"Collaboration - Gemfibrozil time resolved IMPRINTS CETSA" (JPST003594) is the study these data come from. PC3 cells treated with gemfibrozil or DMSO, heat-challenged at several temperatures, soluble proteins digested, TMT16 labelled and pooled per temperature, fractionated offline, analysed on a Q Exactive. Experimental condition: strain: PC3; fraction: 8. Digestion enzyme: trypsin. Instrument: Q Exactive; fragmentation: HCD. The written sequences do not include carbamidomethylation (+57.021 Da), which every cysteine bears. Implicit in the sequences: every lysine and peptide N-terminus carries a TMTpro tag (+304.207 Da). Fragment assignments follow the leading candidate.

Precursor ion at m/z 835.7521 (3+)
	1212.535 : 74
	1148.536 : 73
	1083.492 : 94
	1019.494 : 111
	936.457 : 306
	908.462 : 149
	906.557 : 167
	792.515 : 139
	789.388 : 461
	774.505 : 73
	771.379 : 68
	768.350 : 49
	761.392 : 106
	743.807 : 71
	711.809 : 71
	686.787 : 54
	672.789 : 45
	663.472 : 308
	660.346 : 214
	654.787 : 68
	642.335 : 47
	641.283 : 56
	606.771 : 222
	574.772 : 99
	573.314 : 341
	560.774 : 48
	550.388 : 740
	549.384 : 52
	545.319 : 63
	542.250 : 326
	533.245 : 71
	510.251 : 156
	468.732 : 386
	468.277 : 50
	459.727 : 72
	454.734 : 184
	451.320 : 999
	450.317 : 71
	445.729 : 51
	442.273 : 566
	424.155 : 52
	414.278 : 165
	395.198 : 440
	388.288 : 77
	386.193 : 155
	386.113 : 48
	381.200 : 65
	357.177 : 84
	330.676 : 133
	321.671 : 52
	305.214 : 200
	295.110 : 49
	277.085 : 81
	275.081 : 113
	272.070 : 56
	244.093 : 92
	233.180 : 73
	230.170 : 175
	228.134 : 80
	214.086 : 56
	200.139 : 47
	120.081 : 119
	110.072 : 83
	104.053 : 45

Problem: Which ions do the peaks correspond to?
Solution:
| m/z | ion |
|---|---|
| 451.320 | y1 |
| 550.388 | y2 |
| 442.273 | b1 |
| 789.388 | b4 |
| 395.198 | b4(2+) |
| 468.732 | b5(2+) |
| 573.314 | b2 |
| 542.250 | b6(2+) |
| 663.472 | y3 |
| 936.457 | b5 |
| 606.771 | b7(2+) |
| 660.346 | b3 |
| 305.214 | cleaved tag |
| 906.557 | y5 |
| 414.278 | a1 |
| 386.193 | b4-18(2+) |
| 908.462 | a5 |
| 792.515 | y4 |
| 330.676 | b3(2+) |
| 120.081 | F immonium |
| 275.081 | internal CN |
| 1019.494 | b6-64 |
| 761.392 | a4 |
| 1083.492 | b6 |
| 244.093 | internal NE |
| 357.177 | internal LNE |
| 110.072 | H immonium |
| 277.085 | internal M(ox)E |
| 228.134 | internal NL |
| 1212.535 | b7 |
| 774.505 | y4-18 |
| 1148.536 | b7-64 |
| 459.727 | b5-18(2+) |
| 533.245 | b6-18(2+) |
| 743.807 | b9(2+) |
| 771.379 | b4-18 |
| 545.319 | a2 |
| 686.787 | b8(2+) |
| 424.155 | internal EFM(ox) |
| 321.671 | b3-18(2+) |
| 295.110 | internal FM(ox) |
| 642.335 | b3-18 |
| 200.139 | internal NL-28 |
| 104.053 | M immonium |

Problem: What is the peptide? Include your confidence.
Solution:
1. HMSEFM(ox)ECNLNELVK | 99%

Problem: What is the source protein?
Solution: Proteasome subunit alpha type-1 (PSMA1, P25786), residues 175 to 189.

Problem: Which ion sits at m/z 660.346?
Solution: It is b3 at m/z 660.346: the first 3 residues (HMS), charge 1+.

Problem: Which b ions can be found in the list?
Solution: b1, b2, b3, b4, b5, b6, b7, b8 and b9.